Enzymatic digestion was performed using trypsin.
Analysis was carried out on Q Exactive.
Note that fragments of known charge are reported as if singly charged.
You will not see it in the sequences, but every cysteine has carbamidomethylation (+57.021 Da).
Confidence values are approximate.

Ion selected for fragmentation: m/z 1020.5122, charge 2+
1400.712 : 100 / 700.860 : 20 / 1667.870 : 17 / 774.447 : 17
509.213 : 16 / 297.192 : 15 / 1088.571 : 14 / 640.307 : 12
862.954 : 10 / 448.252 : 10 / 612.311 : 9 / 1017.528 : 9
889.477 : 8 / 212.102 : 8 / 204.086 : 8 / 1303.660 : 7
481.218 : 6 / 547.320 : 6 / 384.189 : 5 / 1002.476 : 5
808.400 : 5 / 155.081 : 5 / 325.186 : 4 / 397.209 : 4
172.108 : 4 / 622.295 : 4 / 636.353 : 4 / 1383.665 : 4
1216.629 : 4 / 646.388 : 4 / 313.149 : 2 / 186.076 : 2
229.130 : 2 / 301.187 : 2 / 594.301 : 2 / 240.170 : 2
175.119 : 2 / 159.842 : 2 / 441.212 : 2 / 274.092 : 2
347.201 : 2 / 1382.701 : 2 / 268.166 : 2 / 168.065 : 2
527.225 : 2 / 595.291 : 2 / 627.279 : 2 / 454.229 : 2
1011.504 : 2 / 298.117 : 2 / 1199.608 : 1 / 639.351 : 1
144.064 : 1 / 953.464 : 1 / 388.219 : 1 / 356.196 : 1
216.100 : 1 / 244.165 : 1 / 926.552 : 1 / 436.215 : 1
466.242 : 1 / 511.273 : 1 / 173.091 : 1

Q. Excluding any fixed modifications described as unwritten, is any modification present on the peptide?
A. No, none to report.

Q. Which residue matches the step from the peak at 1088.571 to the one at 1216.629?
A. The spacing of 128.058 matches glutamine (Q), whose residue mass is 128.059.

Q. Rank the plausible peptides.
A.
#1 EWGPGLPSQAQDGAVVTATR [99%]

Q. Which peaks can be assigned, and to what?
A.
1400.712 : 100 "y(14)" / 700.860 : 20 "y(14)²⁺" / 1667.870 : 17 "y(17)" / 774.447 : 17 "y(8)"
509.213 : 16 "b(5)-H2O" / 297.192 : 15 "?" / 1088.571 : 14 "y(11)" / 640.307 : 12 "b(6)"
862.954 : 10 "y(18)²⁺" / 448.252 : 10 "y(4)" / 612.311 : 9 "a(6)" / 1017.528 : 9 "y(10)"
889.477 : 8 "y(9)" / 212.102 : 8 "int GPG" / 204.086 : 8 "?" / 1303.660 : 7 "y(13)"
481.218 : 6 "?" / 547.320 : 6 "y(5)" / 384.189 : 5 "int PSQA" / 1002.476 : 5 "?"
808.400 : 5 "?" / 155.081 : 5 "int GP" / 325.186 : 4 "int GPGL" / 397.209 : 4 "?"
172.108 : 4 "?" / 622.295 : 4 "b(6)-H2O" / 636.353 : 4 "?" / 1383.665 : 4 "?"
1216.629 : 4 "y(12)" / 646.388 : 4 "y(6)" / 313.149 : 2 "int PSQ" / 186.076 : 2 "?"
229.130 : 2 "?" / 301.187 : 2 "?" / 594.301 : 2 "?" / 240.170 : 2 "?"
175.119 : 2 "y(1)" / 159.842 : 2 "?" / 441.212 : 2 "?" / 274.092 : 2 "?"
347.201 : 2 "y(3)" / 1382.701 : 2 "y(14)-H2O" / 268.166 : 2 "int PGL" / 168.065 : 2 "?"
527.225 : 2 "b(5)" / 595.291 : 2 "?" / 627.279 : 2 "?" / 454.229 : 2 "?"
1011.504 : 2 "prec-H2O²⁺" / 298.117 : 2 "b(2)-H2O" / 1199.608 : 1 "y(12)-NH3" / 639.351 : 1 "?"
144.064 : 1 "?" / 953.464 : 1 "?" / 388.219 : 1 "?" / 356.196 : 1 "?"
216.100 : 1 "int SQ" / 244.165 : 1 "?" / 926.552 : 1 "?" / 436.215 : 1 "?"
466.242 : 1 "?" / 511.273 : 1 "?" / 173.091 : 1 "int TA"

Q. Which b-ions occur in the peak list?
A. b5 and b6.

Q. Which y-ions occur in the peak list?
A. y1, y3, y4, y5, y6, y8, y9, y10, y11, y12, y13, y14, y17 and y18.